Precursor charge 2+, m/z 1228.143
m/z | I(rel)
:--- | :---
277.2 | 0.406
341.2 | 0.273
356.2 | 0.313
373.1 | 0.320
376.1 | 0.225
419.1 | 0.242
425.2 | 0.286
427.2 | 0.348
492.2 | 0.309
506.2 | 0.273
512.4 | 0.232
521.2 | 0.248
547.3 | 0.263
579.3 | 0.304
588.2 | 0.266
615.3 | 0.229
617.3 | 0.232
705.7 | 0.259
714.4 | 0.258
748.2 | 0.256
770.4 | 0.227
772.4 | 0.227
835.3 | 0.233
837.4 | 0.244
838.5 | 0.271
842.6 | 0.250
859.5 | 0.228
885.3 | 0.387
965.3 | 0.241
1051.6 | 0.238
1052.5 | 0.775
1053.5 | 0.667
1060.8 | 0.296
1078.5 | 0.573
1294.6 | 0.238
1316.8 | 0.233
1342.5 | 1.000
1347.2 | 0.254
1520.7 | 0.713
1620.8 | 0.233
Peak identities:
y5	579.3
y9	1052.5
y11	1294.6
y13	1520.7
b2	277.2
b3	376.1
b5-NH3	588.2
Assignment: YLVNDAC[Carbamidomethyl]VLLNKPNVYGSIFR - fairly high
Bond coverage: 6 of 20; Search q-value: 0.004; Neutral mass: 2454.271 Da; Stretches of unproven order: Y1-L2, N4-V8, N11-K12, P13-Y16, G17-R21

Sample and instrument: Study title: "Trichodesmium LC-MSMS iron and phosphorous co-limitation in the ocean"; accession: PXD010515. Organism(s): Trichodesmium erythraeum IMS101. Recorded for this sample: strain: IMS101. Protein cleavage by trypsin. Data were collected on Orbitrap Fusion. Fragment tolerance: 0.5 m/z.